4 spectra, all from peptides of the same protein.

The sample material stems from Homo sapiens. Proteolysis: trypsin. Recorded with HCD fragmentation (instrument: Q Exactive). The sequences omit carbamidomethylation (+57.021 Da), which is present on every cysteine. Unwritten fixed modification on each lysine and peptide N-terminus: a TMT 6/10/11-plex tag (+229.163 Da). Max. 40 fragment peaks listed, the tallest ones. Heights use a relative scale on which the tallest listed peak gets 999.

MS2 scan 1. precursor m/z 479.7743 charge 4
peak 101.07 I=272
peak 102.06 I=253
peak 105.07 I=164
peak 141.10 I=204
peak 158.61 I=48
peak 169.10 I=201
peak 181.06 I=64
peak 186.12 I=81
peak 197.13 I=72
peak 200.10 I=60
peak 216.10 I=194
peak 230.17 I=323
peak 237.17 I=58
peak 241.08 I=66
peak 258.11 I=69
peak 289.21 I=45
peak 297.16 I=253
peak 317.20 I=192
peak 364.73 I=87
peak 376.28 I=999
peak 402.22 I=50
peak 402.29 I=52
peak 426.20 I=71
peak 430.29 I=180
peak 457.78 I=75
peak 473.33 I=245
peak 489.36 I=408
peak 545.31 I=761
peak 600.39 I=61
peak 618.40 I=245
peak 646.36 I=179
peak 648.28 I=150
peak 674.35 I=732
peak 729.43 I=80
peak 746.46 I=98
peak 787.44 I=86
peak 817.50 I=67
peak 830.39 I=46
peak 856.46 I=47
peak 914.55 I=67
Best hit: SLDEISQPAQELK
Match confidence: 99%
Ions assigned: 376.28 (y1) | 545.31 (b3) | 674.35 (b4) | 489.36 (y2) | 230.17 (tag ion) | 101.07 (imm Q) | 102.06 (imm E) | 297.16 (int. QPA) | 618.40 (y3) | 141.10 (int. PA-28) | 169.10 (int. PA) | 216.10 (int. SQ) | 317.20 (b1) | 430.29 (b2) | 646.36 (a4) | 746.46 (y4) | 364.73 (y4-18(2+)) | 787.44 (b5) | 729.43 (y4-17) | 457.78 (y6(2+)) | 426.20 (int. PAQE) | 258.11 (int. QE) | 914.55 (y6) | 817.50 (y5) | 600.39 (y3-18) | 200.10 (int. AQ) | 402.29 (a2) | 856.46 (b6-18) | 289.21 (a1)

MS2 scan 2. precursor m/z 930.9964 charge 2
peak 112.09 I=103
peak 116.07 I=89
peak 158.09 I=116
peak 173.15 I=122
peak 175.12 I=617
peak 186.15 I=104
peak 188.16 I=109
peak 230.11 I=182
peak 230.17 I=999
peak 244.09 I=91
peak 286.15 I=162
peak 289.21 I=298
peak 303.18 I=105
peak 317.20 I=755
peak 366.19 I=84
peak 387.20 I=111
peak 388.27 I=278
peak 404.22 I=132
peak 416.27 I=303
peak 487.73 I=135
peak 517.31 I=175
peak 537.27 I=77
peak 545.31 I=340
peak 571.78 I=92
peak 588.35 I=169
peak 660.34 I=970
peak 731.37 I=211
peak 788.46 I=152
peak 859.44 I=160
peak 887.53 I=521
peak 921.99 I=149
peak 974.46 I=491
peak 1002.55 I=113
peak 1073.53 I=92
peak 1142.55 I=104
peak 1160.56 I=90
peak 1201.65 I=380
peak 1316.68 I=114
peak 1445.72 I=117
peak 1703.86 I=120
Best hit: SVEDAQDVSLALTQR
Match confidence: 99%
Ions assigned: 230.17 (tag ion) | 660.34 (b4) | 317.20 (b1) | 175.12 (y1) | 887.53 (y8) | 974.46 (b7) | 1201.65 (y11) | 545.31 (b3) | 416.27 (b2) | 289.21 (a1) | 388.27 (a2) | 731.37 (b5) | 230.11 (int. TQ) | 588.35 (y5) | 286.15 (y2-17) | 859.44 (b6) | 788.46 (y7) | 921.99 (prec-18(2+)) | 404.22 (y3) | 1445.72 (y13) | 158.09 (y1-17) | 1316.68 (y12) | 1002.55 (y9) | 387.20 (y3-17) | 303.18 (y2) | 1142.55 (b9-18) | 112.09 (imm R-17) | 1073.53 (b8) | 244.09 (int. QD) | 1160.56 (b9)

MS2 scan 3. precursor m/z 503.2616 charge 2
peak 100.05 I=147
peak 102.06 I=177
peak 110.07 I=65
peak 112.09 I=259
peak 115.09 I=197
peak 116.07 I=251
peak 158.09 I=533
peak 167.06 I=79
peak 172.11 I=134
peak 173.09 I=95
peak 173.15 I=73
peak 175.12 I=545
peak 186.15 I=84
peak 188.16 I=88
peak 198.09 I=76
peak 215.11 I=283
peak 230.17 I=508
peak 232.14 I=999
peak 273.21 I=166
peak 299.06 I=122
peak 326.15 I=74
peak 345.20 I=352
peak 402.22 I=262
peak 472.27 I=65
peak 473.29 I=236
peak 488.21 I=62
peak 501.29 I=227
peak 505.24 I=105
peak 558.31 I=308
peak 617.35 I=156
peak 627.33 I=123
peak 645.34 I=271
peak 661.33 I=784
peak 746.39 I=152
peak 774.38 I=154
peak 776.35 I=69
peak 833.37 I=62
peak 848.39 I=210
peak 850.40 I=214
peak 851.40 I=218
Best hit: DGVGSEGR
Match confidence: 99%
Ions assigned: 232.14 (y2) | 661.33 (y7) | 175.12 (y1) | 158.09 (y1-17) | 230.17 (tag ion) | 345.20 (b1) | 558.31 (b4) | 215.11 (y2-17) | 645.34 (b5) | 402.22 (b2) | 112.09 (imm R-17) | 473.29 (a3) | 501.29 (b3) | 102.06 (imm E) | 617.35 (a5) | 774.38 (b6) | 746.39 (a6) | 627.33 (b5-18) | 505.24 (y5) | 488.21 (y5-17)

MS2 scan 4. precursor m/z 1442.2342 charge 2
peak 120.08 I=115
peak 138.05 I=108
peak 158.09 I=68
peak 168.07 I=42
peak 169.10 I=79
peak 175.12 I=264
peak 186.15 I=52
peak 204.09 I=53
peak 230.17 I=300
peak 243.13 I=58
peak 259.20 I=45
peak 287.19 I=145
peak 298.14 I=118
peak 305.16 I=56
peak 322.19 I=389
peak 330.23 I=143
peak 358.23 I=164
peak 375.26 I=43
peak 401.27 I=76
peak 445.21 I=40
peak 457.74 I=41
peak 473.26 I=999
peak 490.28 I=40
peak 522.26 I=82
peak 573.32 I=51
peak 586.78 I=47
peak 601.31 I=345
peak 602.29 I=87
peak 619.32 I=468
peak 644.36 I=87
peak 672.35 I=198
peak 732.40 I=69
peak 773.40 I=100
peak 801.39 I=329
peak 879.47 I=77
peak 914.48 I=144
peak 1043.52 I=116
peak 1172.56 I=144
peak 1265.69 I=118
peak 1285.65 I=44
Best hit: GADQAELEEIAFDSSLVFIPAEFR
Match confidence: 99%
Ions assigned: 473.26 (b3) | 619.32 (y5) | 322.19 (y2) | 601.31 (b4) | 801.39 (b6) | 230.17 (tag ion) | 175.12 (y1) | 672.35 (b5) | 358.23 (b2) | 287.19 (b1) | 914.48 (b7) | 1172.56 (b9) | 330.23 (a2) | 298.14 (int. PAE) | 1265.69 (y11) | 1043.52 (b8) | 120.08 (imm F) | 773.40 (a6) | 644.36 (a5) | 602.29 (y5-17) | 522.26 (y4) | 169.10 (int. PA) | 879.47 (y7) | 732.40 (y6) | 158.09 (y1-17) | 243.13 (int. EL) | 305.16 (y2-17) | 573.32 (a4) | 259.20 (a1) | 1285.65 (b10) | 445.21 (int. PAEF)

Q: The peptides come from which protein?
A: Collagen alpha-3(VI) chain (COL6A3, P12111).